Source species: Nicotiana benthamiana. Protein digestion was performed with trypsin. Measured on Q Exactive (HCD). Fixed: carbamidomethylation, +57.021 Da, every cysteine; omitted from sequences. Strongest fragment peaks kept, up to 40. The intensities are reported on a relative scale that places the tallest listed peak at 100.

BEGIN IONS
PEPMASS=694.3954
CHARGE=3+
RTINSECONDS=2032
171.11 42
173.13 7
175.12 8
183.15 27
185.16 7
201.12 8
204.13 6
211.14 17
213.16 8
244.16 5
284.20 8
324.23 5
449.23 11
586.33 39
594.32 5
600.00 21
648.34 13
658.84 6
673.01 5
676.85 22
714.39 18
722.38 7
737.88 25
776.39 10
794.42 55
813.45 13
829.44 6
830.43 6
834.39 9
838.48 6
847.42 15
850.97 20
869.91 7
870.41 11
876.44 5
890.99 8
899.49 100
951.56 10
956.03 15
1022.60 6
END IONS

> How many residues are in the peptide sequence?
Residue count: 21.

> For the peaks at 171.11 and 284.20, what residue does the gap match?
The gap is 113.09, which matches leucine or isoleucine (L/I), residue mass 113.08.

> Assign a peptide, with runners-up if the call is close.
AVLPIISGRDVIAQAQSGTGK
Match confidence: almost certain

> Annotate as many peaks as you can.
899.49: y18^2; 794.42: y16^2; 171.11: b2; 183.15: int(LP-CO); 737.88: y15^2; 600.00: y18^3; 850.97: y17^2; 211.14: int(LP); 847.42: y9; 956.03: y19^2; 449.23: y5; 776.39: y8; 201.12: int(IS); 213.16: int(VL); 284.20: b3; 890.99: y18-NH3^2; 185.16: int(VL-CO); 173.13: int(IS-CO); 1022.60: b10; 204.13: y2; 324.23: int(LPI)